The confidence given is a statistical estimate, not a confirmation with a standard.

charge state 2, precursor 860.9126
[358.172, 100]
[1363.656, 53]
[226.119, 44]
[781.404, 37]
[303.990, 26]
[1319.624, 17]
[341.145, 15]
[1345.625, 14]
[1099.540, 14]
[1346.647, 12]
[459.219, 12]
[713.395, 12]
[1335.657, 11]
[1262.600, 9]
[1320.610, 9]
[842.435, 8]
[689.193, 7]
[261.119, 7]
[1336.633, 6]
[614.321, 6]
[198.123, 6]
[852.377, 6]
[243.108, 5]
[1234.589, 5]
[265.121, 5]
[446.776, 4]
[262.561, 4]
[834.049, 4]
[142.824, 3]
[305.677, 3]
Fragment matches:
261.119,y2+
358.172,y3+
459.219,y4+
614.321,b5+
713.395,b6+
842.435,b7+
1099.540,b9+
1262.600,b10+
1363.656,b11+
243.108,y2-H2O+
341.145,y3-NH3+
1345.625,b11-H2O+
1335.657,a11+
198.123,internal PQ-CO
226.119,internal PQ
265.121,internal YT
Peptide matches:
#1 RTNEIVEEQYTPQN: confident, 99%
Calculated monoisotopic mass: 1719.8064 Da
Mass error: +2.5 ppm
Cleavages seen: 7 of 13
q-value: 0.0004
Organism: Bos taurus
Precursor neutral mass: 1719.811 Da
Termini: one end was not made by the enzyme
Residues the ladder does not order: R1-I5, E8-Q9, Q13-N14

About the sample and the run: In terms of species, the sample is from Bos taurus. Experimental condition: material: hypothalamic arcuate nucleus. Peptides were produced with trypsin as the protease. Data were collected with HCD fragmentation on Q Exactive HF.